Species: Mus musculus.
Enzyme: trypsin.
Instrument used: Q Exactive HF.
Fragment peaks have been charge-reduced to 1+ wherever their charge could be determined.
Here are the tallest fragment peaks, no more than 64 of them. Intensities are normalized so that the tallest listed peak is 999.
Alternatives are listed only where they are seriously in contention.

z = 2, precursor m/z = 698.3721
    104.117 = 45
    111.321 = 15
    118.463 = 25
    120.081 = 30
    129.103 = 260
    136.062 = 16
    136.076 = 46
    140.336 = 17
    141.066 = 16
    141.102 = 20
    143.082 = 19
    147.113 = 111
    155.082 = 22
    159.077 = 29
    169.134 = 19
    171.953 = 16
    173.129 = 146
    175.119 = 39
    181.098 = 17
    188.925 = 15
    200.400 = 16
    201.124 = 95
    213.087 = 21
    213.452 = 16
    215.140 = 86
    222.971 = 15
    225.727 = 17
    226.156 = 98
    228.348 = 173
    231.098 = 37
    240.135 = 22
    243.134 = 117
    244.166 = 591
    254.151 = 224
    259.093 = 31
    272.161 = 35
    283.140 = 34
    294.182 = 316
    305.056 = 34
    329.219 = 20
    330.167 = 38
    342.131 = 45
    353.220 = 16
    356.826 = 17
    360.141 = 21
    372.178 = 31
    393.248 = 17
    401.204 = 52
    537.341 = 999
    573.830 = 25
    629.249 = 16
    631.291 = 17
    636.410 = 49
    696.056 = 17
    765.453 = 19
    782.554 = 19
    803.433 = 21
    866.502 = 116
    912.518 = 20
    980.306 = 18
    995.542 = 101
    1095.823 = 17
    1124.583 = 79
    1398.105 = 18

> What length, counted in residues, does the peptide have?
Peptide length = 13 residues.

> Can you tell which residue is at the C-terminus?
The residue is lysine (K).

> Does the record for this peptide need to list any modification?
No, none.

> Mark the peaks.
147.113 is y1; 244.166 is y2; 537.341 is y5; 636.410 is y6; 765.453 is y7; 866.502 is y8; 995.542 is y9; 1124.583 is y10; 159.077 is b2; 272.161 is b3; 401.204 is b4; 631.291 is b6; 129.103 is y1-H2O; 226.156 is y2-H2O; 141.066 is b2-H2O; 254.151 is b3-H2O; 173.129 is int. SI-CO; 201.124 is int. SI; 213.087 is int. ET-H2O; 215.140 is int. IE-CO; 231.098 is int. ET; 243.134 is int. IE; 259.093 is int. EE; 294.182 is int. VPP; 330.167 is int. SIE; 342.131 is int. EET-H2O; 360.141 is int. EET; 372.178 is int. IEE; 393.248 is int. VPPV

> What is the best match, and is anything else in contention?
ASIEETEVPPVPK
Chance of being right: 0.99

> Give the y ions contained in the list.
y1, y2, y5, y6, y7, y8, y9 and y10.

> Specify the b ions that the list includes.
b2, b3, b4 and b6.